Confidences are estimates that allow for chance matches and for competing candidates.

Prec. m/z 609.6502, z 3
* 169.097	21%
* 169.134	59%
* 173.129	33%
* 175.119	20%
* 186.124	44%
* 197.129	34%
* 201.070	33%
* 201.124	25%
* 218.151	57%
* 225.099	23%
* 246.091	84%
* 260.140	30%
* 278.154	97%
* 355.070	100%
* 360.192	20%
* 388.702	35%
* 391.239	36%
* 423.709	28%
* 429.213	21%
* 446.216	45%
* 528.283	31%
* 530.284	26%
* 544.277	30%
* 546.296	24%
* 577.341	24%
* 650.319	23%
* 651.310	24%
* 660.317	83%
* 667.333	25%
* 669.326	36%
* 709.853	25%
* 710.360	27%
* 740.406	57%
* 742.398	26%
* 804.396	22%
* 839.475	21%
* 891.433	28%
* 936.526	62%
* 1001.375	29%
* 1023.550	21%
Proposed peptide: MNVK[Carbamidomethyl]HHSPVYSVIMK
Posterior probability: 0.35
Next best: MNVKH[Carbamidomethyl]HSPVYSVIMK, 0.25; MNVKHH[Carbamidomethyl]SPVYSVIMK, 0.10
Precursor neutral mass: 1825.929 Da
Matched peaks for the first candidate:
278.154	y2
391.239	y3
577.341	y5
740.406	y6
839.475	y7
936.526	y8
1023.550	y9
246.091	b2
530.284	b4
667.333	b5
804.396	b6
891.433	b7
446.216	b7 2+
544.277	b9 2+
669.326	b11 2+
650.319	b5-NH3
660.317	b11-H2O 2+
709.853	b12-H2O 2+
710.360	b12-NH3 2+
169.134	internal PV-CO
197.129	internal PV
225.099	internal HS
360.192	internal PVY
546.296	internal PVYSV

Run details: The biological material was derived from Bombyx mori. Sample conditions: material: whole animal; time: egg, freshly laid (white); stage: egg. Digestion of the proteins employed trypsin. Spectra were recorded on Orbitrap Exploris 480 using HCD fragmentation.